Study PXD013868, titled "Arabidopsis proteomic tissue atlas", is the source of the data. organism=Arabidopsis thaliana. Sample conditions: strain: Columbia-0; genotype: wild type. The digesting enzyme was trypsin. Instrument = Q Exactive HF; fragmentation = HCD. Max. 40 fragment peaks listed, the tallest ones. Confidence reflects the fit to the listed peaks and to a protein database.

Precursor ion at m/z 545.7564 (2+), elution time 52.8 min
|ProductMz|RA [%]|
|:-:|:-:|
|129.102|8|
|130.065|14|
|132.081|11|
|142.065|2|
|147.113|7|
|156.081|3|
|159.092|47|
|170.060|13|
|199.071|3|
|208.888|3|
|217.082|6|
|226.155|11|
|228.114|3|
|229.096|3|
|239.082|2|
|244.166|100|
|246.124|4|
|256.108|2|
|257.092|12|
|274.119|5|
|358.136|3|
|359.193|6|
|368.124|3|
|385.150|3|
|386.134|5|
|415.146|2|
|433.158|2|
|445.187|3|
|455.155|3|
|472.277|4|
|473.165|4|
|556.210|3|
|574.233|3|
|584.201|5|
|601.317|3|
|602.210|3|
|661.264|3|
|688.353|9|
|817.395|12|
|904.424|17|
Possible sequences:
#1 WSESEIDPK - 0.99
Calculated monoisotopic mass: 1089.4979 Da
Fragment matches: 129.102 -> y1-H2O, 147.113 -> y1, 159.092 -> W immonium, 199.071 -> internal SE-H2O, 217.082 -> internal SE, 226.155 -> y2-H2O, 244.166 -> y2, 246.124 -> a2, 256.108 -> b2-H2O, 274.119 -> b2, 359.193 -> y3, 385.150 -> b3-H2O, 433.158 -> internal SESE, 472.277 -> y4, 601.317 -> y5, 688.353 -> y6, 817.395 -> y7, 904.424 -> y8